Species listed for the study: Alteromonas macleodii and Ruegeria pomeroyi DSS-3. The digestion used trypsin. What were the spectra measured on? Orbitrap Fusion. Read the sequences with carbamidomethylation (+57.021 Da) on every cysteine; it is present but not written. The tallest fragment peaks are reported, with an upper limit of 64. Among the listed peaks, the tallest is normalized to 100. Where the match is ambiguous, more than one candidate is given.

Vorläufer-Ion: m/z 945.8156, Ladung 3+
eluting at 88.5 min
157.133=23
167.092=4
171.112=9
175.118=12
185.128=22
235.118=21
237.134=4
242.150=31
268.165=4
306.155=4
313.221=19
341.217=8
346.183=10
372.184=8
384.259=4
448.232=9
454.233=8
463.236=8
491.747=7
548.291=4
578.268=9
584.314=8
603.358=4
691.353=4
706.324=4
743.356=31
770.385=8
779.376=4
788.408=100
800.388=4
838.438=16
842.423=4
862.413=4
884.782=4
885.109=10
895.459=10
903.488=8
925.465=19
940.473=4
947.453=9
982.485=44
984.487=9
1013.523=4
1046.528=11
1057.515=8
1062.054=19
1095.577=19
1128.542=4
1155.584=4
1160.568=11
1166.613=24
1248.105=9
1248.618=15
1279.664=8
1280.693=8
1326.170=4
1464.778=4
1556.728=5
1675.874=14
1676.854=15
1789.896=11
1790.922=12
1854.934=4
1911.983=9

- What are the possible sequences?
  ALGVADDAPHVNPNGGAIAIGHPLGMSGAR
Certainty: confident, 99%

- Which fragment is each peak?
  157.133 a2; 171.112 LG internal; 175.118 y1; 185.128 b2; 235.118 PH internal; 237.134 HV internal; 242.150 b3; 268.165 PLG internal; 306.155 APH internal; 313.221 a4; 341.217 b4; 346.183 y7++; 448.232 PHVN internal; 454.233 y9-H2O++; 463.236 y9++; 491.747 y10++; 548.291 y11++; 578.268 y6; 691.353 y7; 706.324 b15-NH3++; 743.356 b16++; 770.385 y8-H2O; 788.408 y8; 838.438 y18++; 862.413 b19-NH3++; 895.459 y19++; 925.465 y9; 947.453 b10; 982.485 y10; 1013.523 y21++; 1046.528 b11; 1062.054 y22++; 1095.577 y11; 1160.568 b12; 1166.613 y12; 1248.105 y26++; 1248.618 y26++ isotope; 1326.170 y28++; 1464.778 y16; 1556.728 b17; 1675.874 y18; 1789.896 y19

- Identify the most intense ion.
  m/z 788.408 represents y8, namely the last 8 residues (PLGMSGAR), charge 1+.

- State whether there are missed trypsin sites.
  Count: 0.